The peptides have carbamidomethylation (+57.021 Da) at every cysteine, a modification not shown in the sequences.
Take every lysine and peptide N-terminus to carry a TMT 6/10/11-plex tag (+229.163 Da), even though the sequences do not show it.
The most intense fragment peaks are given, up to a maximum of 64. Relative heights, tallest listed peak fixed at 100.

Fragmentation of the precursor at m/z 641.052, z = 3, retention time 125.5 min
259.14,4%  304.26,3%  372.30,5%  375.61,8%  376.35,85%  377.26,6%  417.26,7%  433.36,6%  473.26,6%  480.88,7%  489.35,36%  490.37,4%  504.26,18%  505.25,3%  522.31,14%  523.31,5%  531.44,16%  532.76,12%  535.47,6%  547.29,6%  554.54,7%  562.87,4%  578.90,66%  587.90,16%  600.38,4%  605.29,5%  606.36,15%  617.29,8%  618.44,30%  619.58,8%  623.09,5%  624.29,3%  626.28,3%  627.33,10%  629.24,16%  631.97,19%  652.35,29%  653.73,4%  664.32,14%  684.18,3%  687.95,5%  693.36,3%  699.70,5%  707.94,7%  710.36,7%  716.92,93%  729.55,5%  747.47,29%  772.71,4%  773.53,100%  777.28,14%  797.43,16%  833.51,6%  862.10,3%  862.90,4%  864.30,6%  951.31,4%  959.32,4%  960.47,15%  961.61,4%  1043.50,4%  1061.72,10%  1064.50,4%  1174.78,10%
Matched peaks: 376.35 y1 +K, 489.35 y2 +L, 618.44 y3 +E, 747.47 y4 +E, 562.87 y7^2 +YTL, 627.33 b4, 797.43 b6 +GL, 960.47 b7 +Y, 480.88 b7^2, 1061.72 b8 +T, 531.44 b8^2, 1174.78 b9 +L, 587.90 b9^2, 652.35 b10^2 +E, 716.92 b11^2 +E, 773.53 b12^2 +L, 600.38 y3-18, 729.55 y4-18, 522.31 b8-18^2, 578.90 b9-18^2, 377.26 y1 isotope, 490.37 y2 isotope
Proposed peptide: VQGLGLYTLEELK
Confidence: 0.99
Calculated monoisotopic mass: 1920.1338 Da
Explained intensity: 68%
Backbone bonds with an ion: 8 of 12
Organism: Mus musculus
Peptide ends: one end was not made by the enzyme
Order not shown by the fragments: V1-L4, G5-L6

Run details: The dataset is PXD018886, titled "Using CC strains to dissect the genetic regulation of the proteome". Organism(s): Mus musculus. Conditions of this sample: material: liver; strain: Collaborative Cross inbred strains (mixed); mixed: 10 Collaborative Cross mice of both sexes plus pooled reference channel. The peptides result from digestion with trypsin. Precursors were fragmented using CID; instrument: Orbitrap Fusion Lumos. Fragment masses are of low resolution, good to about 0.5 m/z.